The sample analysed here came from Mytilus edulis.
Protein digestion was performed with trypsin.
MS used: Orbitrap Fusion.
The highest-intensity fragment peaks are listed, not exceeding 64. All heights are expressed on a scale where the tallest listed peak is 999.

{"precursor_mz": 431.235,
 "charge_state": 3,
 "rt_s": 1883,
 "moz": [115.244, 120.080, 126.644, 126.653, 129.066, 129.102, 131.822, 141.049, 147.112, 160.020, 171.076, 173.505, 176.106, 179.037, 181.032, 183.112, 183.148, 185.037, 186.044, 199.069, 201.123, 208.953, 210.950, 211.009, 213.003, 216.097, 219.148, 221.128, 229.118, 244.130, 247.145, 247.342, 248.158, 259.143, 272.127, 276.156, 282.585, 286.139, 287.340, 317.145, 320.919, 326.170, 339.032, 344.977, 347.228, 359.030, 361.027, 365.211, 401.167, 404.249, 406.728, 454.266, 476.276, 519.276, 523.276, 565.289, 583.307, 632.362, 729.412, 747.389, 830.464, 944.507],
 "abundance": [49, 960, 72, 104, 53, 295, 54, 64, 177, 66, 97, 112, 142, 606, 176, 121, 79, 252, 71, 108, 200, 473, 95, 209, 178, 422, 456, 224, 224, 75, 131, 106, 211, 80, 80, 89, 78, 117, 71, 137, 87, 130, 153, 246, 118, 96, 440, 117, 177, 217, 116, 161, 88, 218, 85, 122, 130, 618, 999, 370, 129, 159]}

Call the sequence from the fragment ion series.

Given a precursor m/z of 431.235 and a charge of 3+, the neutral mass equals 1290.683 Da.

The y series goes from the C-terminus, and its starting value is water plus a proton (19.018):
y1 147.112: +128.094 = K
y2 276.156: +129.044 = E
y3 404.249: +128.093 = K
y4 519.276: +115.027 = D
y5 632.362: +113.086 = L/I
y6 729.412: +97.050 = P
y7 830.464: +101.052 = T
y8 944.507: +114.043 = N
Last y ion to MH+: 347.18 = a stretch that the mass alone does not identify

From these steps alone: [347.18 Da]NTPLDKEK. L is written for L/I.

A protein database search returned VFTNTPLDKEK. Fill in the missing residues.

The gap of 347.18 is VFT, calculated 347.185.
The whole peptide comes to 1290.682 Da, against 1290.683 measured.

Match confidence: 99%
Annotation:
120.080	immonium F
129.102	y1-H2O
147.112	y1
219.148	a2
247.145	b2
276.156	y2
317.145	internal TNT
326.170	internal PLD
365.211	y6++
404.249	y3
406.728	y7-H2O++
454.266	internal PLDK
519.276	y4
523.276	y9++
583.307	internal PLDKE
632.362	y5
729.412	y6
830.464	y7
944.507	y8